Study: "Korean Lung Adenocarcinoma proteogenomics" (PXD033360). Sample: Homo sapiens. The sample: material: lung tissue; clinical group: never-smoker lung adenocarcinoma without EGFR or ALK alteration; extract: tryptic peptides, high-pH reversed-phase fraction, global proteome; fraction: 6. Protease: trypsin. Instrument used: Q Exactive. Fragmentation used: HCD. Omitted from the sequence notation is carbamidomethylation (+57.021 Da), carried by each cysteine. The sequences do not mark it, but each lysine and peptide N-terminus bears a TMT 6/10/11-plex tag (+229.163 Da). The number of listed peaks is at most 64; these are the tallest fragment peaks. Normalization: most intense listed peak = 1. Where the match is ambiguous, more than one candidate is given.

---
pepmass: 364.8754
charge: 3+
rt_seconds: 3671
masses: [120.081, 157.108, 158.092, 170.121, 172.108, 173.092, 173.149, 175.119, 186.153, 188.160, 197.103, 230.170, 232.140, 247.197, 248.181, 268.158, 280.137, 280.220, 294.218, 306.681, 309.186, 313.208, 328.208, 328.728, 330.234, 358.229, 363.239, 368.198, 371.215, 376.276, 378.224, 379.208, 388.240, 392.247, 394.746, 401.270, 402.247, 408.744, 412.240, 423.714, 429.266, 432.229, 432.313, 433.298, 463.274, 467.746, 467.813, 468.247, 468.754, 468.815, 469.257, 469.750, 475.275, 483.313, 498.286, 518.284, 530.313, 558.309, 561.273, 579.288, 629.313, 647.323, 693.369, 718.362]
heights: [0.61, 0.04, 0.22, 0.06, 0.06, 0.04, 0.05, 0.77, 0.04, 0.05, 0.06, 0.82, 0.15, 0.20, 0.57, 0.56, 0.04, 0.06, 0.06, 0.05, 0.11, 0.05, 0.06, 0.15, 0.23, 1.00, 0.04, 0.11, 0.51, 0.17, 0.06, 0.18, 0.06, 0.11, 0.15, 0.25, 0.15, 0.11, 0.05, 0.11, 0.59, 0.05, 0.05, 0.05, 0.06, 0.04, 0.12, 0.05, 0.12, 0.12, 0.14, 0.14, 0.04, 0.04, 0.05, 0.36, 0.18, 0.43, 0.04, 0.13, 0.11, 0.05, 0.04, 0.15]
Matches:
1. QAEFGRR, probable
PTMs: only the fixed ones; Formula: C44[13C]4H78N15[15N]O13; Error: +0.4 ppm; Measured neutral mass: 1091.604 Da
Peak annotations: 120.081 (immonium F), 157.108 (y1-H2O), 158.092 (y1-NH3), 175.119 (y1), 230.170 (cleaved tag), 268.158 (y4²⁺), 313.208 (y2-H2O), 330.234 (a1), 358.229 (b1), 368.198 (y6²⁺), 371.215 (y3-NH3), 388.240 (y3), 401.270 (a2), 412.240 (b2-NH3), 429.266 (b2), 518.284 (y4-NH3), 530.313 (a3), 558.309 (b3), 647.323 (y5-NH3), 718.362 (y6-NH3)